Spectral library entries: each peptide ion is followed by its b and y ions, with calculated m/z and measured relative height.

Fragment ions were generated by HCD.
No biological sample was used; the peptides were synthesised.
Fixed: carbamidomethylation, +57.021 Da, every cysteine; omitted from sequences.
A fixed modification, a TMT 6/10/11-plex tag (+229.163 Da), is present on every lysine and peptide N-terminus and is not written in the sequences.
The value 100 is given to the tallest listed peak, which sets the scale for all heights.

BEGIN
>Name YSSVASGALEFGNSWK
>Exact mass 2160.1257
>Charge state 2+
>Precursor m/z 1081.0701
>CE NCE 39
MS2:
376.276,94 "y1"
393.234,58 "b1"
480.266,49 "b2"
562.355,52 "y2"
567.298,100 "b3"
649.387,44 "y3"
666.366,74 "b4"
737.403,52 "b5"
763.430,16 "y4"
820.451,43 "y5"
824.435,37 "b6"
881.457,39 "b7"
952.494,52 "b8"
967.520,37 "y6"
1065.578,28 "b9"
1096.562,20 "y7"
1194.620,32 "b10"
1209.646,16 "y8"
1337.705,18 "y10"
1341.689,9 "b11"
1424.737,17 "y11"
1495.774,11 "y12"
END

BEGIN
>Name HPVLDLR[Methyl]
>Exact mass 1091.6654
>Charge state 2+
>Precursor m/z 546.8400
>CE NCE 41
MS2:
189.135,30 "y1"
302.219,100 "y2"
367.229,42 "b1"
396.234,3 "b5^2"
417.246,1 "y3"
464.282,2 "b2"
530.330,1 "y4"
563.350,5 "b3"
629.398,1 "y5"
676.434,2 "b4"
726.451,24 "y6"
791.461,12 "b5"
END

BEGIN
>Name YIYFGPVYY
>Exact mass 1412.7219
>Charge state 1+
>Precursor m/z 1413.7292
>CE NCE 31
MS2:
345.145,6 "y2"
393.234,55 "b1"
506.318,83 "b2"
541.266,4 "y4"
598.287,2 "y5"
669.381,100 "b3"
816.449,62 "b4"
873.471,58 "b5"
970.524,5 "b6"
1069.592,26 "b7"
1232.655,11 "b8"
END